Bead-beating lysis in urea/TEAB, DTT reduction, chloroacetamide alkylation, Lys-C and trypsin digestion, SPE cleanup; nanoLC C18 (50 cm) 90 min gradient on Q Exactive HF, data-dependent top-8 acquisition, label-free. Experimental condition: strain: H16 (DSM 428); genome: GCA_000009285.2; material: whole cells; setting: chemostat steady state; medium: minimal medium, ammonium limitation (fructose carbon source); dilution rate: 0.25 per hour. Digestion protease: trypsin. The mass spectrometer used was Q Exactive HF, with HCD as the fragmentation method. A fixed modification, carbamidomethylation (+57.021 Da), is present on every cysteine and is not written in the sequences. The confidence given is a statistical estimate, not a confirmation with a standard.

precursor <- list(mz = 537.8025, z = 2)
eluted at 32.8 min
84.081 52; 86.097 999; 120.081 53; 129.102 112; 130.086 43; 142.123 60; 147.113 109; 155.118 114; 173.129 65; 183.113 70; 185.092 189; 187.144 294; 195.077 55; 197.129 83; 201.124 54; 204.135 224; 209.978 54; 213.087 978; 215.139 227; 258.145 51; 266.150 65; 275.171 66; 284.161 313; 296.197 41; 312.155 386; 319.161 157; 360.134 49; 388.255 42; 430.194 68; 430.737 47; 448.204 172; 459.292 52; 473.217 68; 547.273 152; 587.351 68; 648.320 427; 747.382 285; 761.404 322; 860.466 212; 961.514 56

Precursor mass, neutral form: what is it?
1073.590 Da = 2 × (m/z − 1.00728).

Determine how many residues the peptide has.
Peptide length = 9 residues.

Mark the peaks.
[(84.08, "imm. K-NH3"), (86.10, "imm. L/I"), (129.10, "y1-H2O"), (130.09, "y1-NH3"), (147.11, "y1"), (187.14, "a2"), (197.13, "b2-H2O"), (215.14, "b2"), (258.15, "y2-NH3"), (275.17, "y2"), (360.13, "int CQA"), (388.26, "y3"), (430.74, "y7++"), (459.29, "y4"), (473.22, "int ICQA"), (587.35, "y5"), (747.38, "y6"), (860.47, "y7"), (961.51, "y8")]

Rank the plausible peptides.
LTICQAIQK [0.99]

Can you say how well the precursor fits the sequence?
Referenced to the computed m/z of 537.8024, the error is +0.1 ppm.

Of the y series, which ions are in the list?
y1, y2, y3, y4, y5, y6, y7 and y8.